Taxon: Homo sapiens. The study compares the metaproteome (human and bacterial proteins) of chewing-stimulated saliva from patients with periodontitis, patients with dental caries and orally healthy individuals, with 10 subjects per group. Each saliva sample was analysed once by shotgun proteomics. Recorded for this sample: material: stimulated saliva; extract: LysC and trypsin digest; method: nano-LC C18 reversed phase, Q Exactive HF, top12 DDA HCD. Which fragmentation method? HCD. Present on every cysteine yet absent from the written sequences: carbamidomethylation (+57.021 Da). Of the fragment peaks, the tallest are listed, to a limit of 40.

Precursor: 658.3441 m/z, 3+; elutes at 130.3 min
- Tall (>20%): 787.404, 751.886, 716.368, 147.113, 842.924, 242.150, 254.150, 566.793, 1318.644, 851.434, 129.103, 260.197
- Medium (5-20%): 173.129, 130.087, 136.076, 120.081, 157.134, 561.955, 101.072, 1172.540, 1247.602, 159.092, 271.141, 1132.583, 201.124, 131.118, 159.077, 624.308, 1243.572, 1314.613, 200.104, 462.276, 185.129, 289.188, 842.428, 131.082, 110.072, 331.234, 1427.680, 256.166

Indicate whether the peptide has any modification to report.
No, none.

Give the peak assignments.
101.072 → immonium Q
129.103 → y1-H2O+
130.087 → y1-NH3+
131.082 → a2+
147.113 → y1+
157.134 → int. AI-CO
159.077 → b2+
173.129 → int. SL-CO
185.129 → int. AI
200.104 → int. QA
201.124 → int. SL
242.150 → int. LQ
254.150 → b3-H2O+
256.166 → int. AAI
260.197 → y2+
271.141 → int. QAA
331.234 → y3+
462.276 → y4+
566.793 → y10++
624.308 → y11++
716.368 → y13++
751.886 → y14++
787.404 → y15++
842.428 → y16-H2O++
842.924 → y16-NH3++
851.434 → y16++
1132.583 → y10+
1247.602 → y11+
1318.644 → y12+

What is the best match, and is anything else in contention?
ASLQAAIADAEQRGEMALK
Est. probability: 99%

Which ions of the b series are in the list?
b2.